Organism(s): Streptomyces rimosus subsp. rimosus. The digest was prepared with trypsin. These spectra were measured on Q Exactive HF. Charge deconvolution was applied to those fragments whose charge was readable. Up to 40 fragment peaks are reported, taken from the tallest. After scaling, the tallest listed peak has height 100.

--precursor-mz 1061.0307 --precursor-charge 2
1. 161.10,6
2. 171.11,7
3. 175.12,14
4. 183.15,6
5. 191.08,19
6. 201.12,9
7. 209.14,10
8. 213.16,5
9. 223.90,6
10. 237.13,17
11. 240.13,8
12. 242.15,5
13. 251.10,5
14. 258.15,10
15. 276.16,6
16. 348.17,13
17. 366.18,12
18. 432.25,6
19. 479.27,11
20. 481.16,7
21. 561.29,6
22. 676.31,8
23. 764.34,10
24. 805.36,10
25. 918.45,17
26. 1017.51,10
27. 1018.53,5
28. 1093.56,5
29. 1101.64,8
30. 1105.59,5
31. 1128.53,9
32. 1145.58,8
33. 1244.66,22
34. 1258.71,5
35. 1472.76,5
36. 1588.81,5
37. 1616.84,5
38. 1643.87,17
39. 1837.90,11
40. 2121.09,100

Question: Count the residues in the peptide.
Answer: Its length is 19 residues.

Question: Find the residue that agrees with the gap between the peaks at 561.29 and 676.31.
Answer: Spacing 115.02 -> aspartate (D), residue mass 115.03.

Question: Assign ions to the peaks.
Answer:
1244.66: y11
918.45: y8
1837.90: y16
258.15: y2-H2O
764.34: b7
1017.51: y9
805.36: y7
1128.53: y10-NH3
1145.58: y10
676.31: y6
481.16: int. SYDD
171.11: b2
432.25: y4
276.16: y2
561.29: y5
1472.76: y13

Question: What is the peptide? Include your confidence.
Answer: LGISYDDIVQVLEDEGVEK
Assignment confidence: confident

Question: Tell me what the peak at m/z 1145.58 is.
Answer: The peak at m/z 1145.58 comes from y10, that is, the last 10 residues (QVLEDEGVEK), charge 1+.

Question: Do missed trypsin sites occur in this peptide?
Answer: Missed cleavages: none.

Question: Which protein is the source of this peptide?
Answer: Transaldolase (tal2, A0ABY3ZE15), residues 330 to 348.